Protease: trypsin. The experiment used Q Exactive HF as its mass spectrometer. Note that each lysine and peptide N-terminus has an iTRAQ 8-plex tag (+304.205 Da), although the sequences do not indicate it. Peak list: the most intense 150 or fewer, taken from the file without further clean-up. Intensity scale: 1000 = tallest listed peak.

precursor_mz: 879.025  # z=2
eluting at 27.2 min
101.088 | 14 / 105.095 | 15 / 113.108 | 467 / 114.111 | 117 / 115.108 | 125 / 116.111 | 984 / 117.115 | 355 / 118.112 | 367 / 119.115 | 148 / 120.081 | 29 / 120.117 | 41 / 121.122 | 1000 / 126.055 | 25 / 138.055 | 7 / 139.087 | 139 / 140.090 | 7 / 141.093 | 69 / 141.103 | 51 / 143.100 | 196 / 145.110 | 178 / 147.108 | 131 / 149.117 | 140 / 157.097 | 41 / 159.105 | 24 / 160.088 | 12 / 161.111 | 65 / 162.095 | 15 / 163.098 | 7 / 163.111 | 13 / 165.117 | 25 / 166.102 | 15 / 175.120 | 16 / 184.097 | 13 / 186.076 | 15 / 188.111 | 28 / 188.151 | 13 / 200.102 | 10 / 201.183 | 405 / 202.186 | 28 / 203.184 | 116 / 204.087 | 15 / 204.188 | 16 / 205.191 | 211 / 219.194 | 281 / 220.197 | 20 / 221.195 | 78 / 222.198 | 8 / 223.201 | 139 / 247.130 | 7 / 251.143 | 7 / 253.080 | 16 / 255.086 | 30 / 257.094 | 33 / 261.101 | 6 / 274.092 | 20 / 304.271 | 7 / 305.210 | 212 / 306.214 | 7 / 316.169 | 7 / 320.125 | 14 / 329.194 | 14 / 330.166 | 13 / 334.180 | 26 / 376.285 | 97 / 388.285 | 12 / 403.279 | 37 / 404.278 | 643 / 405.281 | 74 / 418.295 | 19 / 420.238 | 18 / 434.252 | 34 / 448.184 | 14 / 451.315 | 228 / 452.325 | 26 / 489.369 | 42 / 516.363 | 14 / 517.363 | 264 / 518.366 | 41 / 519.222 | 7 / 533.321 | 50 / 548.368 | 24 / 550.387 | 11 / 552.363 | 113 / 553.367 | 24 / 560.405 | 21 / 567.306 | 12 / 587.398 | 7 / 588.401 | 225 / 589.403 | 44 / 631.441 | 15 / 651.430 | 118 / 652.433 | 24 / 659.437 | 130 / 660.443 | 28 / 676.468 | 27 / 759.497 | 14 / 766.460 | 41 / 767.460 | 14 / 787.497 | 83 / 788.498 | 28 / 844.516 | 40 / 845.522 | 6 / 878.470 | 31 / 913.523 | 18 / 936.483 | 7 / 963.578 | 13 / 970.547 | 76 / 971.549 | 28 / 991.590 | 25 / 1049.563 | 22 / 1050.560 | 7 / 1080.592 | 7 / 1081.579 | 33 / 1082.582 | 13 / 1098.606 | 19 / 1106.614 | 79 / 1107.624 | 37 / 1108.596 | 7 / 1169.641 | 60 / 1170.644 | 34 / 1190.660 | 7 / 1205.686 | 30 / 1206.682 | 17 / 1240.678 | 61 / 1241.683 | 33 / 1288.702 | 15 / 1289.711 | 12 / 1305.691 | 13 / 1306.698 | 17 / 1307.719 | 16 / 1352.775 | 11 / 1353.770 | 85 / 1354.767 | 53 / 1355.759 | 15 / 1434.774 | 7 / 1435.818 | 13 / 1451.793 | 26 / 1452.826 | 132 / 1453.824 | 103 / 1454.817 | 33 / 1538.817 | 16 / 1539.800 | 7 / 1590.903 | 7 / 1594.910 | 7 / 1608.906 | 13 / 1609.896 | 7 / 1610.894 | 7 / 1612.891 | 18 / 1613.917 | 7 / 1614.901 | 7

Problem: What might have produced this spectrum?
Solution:
* VLAAQGFDVTK | 0.99

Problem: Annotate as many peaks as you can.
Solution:
121.122  tag reporter
116.111  tag reporter
404.278  b1
113.108  tag reporter
118.112  tag reporter
117.115  tag reporter
517.363  b2
451.315  y1
588.401  b3
305.210  tag ion
119.115  tag reporter
659.437  b4
115.108  tag reporter
651.430  y3
114.111  tag reporter
552.363  y2
376.285  a1
1353.770  y10
787.497  b5
1106.614  b8
970.547  y6
405.281  b1 isotope
1240.678  y9
1169.641  y8
1354.767  y10 isotope
589.403  b3 isotope
489.369  a2
120.117  tag reporter
518.366  b2 isotope
766.460  y4
844.516  b6
1107.624  b8 isotope
1170.644  y8 isotope
1081.579  y7-NH3
1241.683  y9 isotope
1205.686  b9
788.498  b5 isotope
971.549  y6 isotope
660.443  b4 isotope
991.590  b7
553.367  y2 isotope
652.433  y3 isotope
560.405  a3
1098.606  y7
913.523  y5
1206.682  b9 isotope
631.441  a4
1355.759  y10 2nd isotope
1288.702  b10-H2O
759.497  a5
320.125  int GFD
767.460  y4 isotope
448.184  int QGFD
1082.582  y7-NH3 isotope
1289.711  b10-H2O isotope
200.102  int AQ
306.214  tag ion isotope
1080.592  y7-H2O
845.522  b6 isotope

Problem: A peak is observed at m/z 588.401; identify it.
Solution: Ion: b3. m/z: 588.401. Corresponds to the first 3 residues (VLA), charge 1+.

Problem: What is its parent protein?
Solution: H15 domain-containing protein (A0A3Q1GQK3), residues 57 to 67.